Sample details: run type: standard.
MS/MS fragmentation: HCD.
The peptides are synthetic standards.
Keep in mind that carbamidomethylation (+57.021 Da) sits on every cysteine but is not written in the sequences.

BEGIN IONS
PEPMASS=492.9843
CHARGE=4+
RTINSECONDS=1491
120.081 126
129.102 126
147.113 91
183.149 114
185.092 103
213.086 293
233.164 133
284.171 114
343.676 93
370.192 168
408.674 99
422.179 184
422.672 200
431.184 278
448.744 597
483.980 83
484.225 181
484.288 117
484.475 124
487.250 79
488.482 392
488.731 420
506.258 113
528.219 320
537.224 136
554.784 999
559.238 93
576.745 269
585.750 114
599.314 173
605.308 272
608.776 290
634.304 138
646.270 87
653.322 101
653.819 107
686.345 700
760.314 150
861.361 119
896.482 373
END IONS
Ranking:
- GGRQCSNTPDPLSDSIHK 99%
Molecular formula: C79H129N27O30S
Calculated monoisotopic mass: 1967.9119 Da
Mass error: -1.9 ppm
Backbone bonds with an ion: 12 of 17
Neutral mass: 1967.908 Da
Residues the ladder does not order: G1-C5, S15-I16
Peak annotations:
- 129.102: y1-H2O
- 147.113: y1
- 185.092: PD-CO internal
- 213.086: PD internal
- 284.171: y2
- 343.676: y6++
- 370.192: y10+++
- 422.179: b8-H2O++
- 422.672: b8-NH3++
- 431.184: b8++
- 448.744: y8++
- 484.288: y4
- 488.482: parent-H2O++++
- 488.731: parent-NH3++++
- 506.258: y9++
- 528.219: b10-H2O++
- 537.224: b10++
- 554.784: y10++
- 559.238: b5
- 576.745: b11-H2O++
- 585.750: b11++
- 599.314: y5
- 605.308: y11++
- 646.270: b6
- 653.322: y12-H2O++
- 653.819: y12-NH3++
- 686.345: y6
- 760.314: b7
- 861.361: b8
- 896.482: y8